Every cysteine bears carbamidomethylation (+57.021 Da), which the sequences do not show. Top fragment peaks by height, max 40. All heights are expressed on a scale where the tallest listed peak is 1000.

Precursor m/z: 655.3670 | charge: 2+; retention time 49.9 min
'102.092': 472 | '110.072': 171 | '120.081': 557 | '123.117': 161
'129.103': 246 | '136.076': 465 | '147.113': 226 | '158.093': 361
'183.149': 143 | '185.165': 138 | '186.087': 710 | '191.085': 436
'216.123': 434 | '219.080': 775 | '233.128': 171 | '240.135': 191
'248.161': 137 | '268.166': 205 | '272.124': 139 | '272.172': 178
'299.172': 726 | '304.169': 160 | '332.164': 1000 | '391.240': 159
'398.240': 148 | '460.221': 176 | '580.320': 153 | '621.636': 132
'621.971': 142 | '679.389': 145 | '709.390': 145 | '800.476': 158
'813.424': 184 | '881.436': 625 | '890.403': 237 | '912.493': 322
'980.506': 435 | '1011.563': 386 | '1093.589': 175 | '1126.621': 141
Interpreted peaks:
299.172: b3
186.087: b2
120.081: Imm-F
1011.563: y9
158.093: a2
912.493: y8
129.103: y1-H2O
147.113: y1
813.424: y7
110.072: Imm-H
398.240: b4
Peptide: NAIVVVDAHPFK, probability 99%
Molecular formula: C61H96N16O16
Monoisotopic mass: 1308.7190 Da
Bond coverage: 5 of 11
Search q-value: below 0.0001
Observed mass: 1308.719 Da
Another precursor seems to contribute: M(+15.99)ALVGDAAGYVTK [z=2] - b2 219.080, y2 248.161, b3 332.164, y7 709.390, y9 881.436, y10 980.506, y11 1093.589

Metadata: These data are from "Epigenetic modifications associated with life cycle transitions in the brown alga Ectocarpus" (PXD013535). The sample was sourced from Ectocarpus siliculosus. Conditions of this sample: strain: Ec32; material: histones from isolated nuclei; extract: acid-extracted histones, SDS-PAGE gel band, protease digest. The digestion used trypsin. The peptide ions were fragmented by HCD; the mass spectrometer was Q Exactive HF-X.